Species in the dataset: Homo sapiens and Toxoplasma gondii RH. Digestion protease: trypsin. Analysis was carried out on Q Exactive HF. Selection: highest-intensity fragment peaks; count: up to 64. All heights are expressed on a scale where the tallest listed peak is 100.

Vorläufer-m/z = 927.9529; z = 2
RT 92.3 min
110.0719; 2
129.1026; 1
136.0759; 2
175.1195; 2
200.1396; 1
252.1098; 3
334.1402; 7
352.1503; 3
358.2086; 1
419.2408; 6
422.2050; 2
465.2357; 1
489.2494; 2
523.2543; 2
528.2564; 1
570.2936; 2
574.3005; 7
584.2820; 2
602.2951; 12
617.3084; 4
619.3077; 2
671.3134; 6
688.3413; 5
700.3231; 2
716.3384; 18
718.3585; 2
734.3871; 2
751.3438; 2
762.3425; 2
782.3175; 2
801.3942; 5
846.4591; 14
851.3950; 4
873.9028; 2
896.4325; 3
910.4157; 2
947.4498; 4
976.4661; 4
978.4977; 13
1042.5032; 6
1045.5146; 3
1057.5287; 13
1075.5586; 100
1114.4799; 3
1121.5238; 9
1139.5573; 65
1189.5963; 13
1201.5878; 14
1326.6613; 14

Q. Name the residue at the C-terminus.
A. Lysine, written K.

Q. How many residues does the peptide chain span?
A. Peptide length = 15 residues.

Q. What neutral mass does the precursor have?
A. Neutral mass = 2 × (m/z − 1.00728) = 1853.891 Da.

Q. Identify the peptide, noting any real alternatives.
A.
1. STYIHNPPFFQTM(+15.99)QK - 99%

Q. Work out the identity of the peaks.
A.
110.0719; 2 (immonium H)
129.1026; 1 (y1-H2O)
136.0759; 2 (immonium Y)
175.1195; 2 (unknown)
200.1396; 1 (unknown)
252.1098; 3 (unknown)
334.1402; 7 (b3-H2O)
352.1503; 3 (b3)
358.2086; 1 (y3-CH4SO)
419.2408; 6 (unknown)
422.2050; 2 (y3)
465.2357; 1 (b4)
489.2494; 2 (int PPFF)
523.2543; 2 (y4)
528.2564; 1 (int YIHN)
570.2936; 2 (unknown)
574.3005; 7 (a5)
584.2820; 2 (b5-H2O)
602.2951; 12 (b5)
617.3084; 4 (int PPFFQ)
619.3077; 2 (unknown)
671.3134; 6 (unknown)
688.3413; 5 (a6)
700.3231; 2 (unknown)
716.3384; 18 (b6)
718.3585; 2 (int PPFFQT)
734.3871; 2 (y6-CH4SO)
751.3438; 2 (unknown)
762.3425; 2 (unknown)
782.3175; 2 (unknown)
801.3942; 5 (unknown)
846.4591; 14 (unknown)
851.3950; 4 (unknown)
873.9028; 2 (unknown)
896.4325; 3 (unknown)
910.4157; 2 (unknown)
947.4498; 4 (unknown)
976.4661; 4 (unknown)
978.4977; 13 (unknown)
1042.5032; 6 (y8)
1045.5146; 3 (unknown)
1057.5287; 13 (unknown)
1075.5586; 100 (y9-CH4SO)
1114.4799; 3 (unknown)
1121.5238; 9 (unknown)
1139.5573; 65 (y9)
1189.5963; 13 (y10-CH4SO)
1201.5878; 14 (unknown)
1326.6613; 14 (y11-CH4SO)

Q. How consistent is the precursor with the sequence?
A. Error +7.6 ppm vs. calculated m/z 927.9458.

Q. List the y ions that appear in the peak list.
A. y3, y4, y8 and y9.

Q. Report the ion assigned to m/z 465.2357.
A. That peak, m/z 465.2357, is b4: the first 4 residues (STYI), charge 1+.